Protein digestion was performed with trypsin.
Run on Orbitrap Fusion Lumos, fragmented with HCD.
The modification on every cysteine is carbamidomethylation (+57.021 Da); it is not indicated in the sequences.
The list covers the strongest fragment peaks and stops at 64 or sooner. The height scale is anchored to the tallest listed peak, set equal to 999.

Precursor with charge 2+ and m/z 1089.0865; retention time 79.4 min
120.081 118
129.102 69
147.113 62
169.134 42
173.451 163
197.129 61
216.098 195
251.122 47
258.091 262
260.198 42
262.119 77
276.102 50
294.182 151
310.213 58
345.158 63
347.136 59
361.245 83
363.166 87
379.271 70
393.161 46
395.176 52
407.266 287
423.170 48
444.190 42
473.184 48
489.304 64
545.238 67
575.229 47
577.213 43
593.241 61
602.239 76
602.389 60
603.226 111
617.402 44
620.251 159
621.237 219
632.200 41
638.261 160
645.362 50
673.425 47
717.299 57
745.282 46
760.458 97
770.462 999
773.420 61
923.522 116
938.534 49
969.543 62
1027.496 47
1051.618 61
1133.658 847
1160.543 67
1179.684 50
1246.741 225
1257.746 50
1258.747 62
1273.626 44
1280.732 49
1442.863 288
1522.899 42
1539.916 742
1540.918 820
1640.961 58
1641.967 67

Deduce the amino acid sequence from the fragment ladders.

The precursor m/z of 1089.0865 at charge 2+ translates to a neutral mass of 2176.158 Da.

The y-ion series, read from the C-terminus, with a start of 19.018 (water plus a proton):
y1 147.113: +128.095 = K
y2 260.198: +113.085 = L/I
y3 361.245: +101.047 = T
y4 489.304: +128.059 = Q
y5 602.389: +113.085 = L/I
y6 673.425: +71.036 = A
y7 760.458: +87.033 = S
y8 923.522: +163.064 = Y
y10 1133.658: +210.136 = tentatively L/I + P, order unknown
y11 1246.741: +113.083 = L/I
y13 1442.863: +196.122 = tentatively P + V, order unknown
y14 1539.916: +97.053 = P
y15 1640.961: +101.045 = T
Taking the last y ion from MH+ leaves 536.20 = residues left unassigned

b ions, from the N-terminus, starting at a proton (1.007):
b? 276.102: +275.095 = tentatively M(+15.99) + Q, order unknown
b? 423.170: +147.068 = F
b? 638.261: +215.091 = tentatively N + T, or Q + S, order unknown

Joining the ladders at b 423.170 and y 1640.961: 114.04 = N

From these steps alone: <gap 275.095>FNTP<gap 196.122>L<gap 210.136>YSALQTLK. L stands for leucine or isoleucine, which have the same mass.

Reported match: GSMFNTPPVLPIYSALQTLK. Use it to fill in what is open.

The gap of 275.095 is GSM, calculated 275.094.
The gap of 196.122 is PV, calculated 196.121.
The gap of 210.136 is PI, calculated 210.137.
Whole peptide: calculated 2176.160 Da, measured 2176.158.

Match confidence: 99%
Identified fragments:
770.462  y14(2+)
1133.658  y10
1540.918  y14 M+1
1539.916  y14
1442.863  y13
407.266  PPVL internal
258.091  b3-H2O
1246.741  y11
621.237  b6-NH3
216.098  NT internal
638.261  b6
620.251  b6-H2O
294.182  PPV internal
120.081  immonium F
923.522  y8
760.458  y7
363.166  FNT internal
361.245  y3
262.119  FN internal
129.102  y1-H2O
1641.967  y15 M+1
489.304  y4
345.158  FNT-H2O internal
147.113  y1
197.129  PV internal
602.389  y5
1640.961  y15
310.213  PVL internal
717.299  b7-H2O
395.176  a4
276.102  b3
645.362  PIYSAL internal
423.170  b4
1027.496  b10-NH3
673.425  y6
393.161  MFN internal
617.402  PPVLPI internal
260.198  y2
169.134  PV-CO internal
1522.899  y14-NH3